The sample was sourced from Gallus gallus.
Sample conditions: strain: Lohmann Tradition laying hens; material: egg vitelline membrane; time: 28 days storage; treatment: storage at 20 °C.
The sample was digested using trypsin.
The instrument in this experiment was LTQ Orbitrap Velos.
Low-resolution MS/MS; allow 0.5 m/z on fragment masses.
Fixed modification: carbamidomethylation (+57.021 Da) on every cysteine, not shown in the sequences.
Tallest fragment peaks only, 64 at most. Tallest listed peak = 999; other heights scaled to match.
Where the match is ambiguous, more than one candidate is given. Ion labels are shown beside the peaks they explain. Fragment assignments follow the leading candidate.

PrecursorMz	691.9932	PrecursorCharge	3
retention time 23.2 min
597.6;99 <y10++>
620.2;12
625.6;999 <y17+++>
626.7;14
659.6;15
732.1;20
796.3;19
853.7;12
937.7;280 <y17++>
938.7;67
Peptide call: VTPADQGPDPQNKACSFNK, probability 90%
Mods: only the fixed ones | Molecular formula: C87H136N26O31S | Mass error: -0.4 ppm | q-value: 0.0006 | Organism: Gallus gallus | Order not shown by the fragments: V1-T2, P3-D9, P10-K19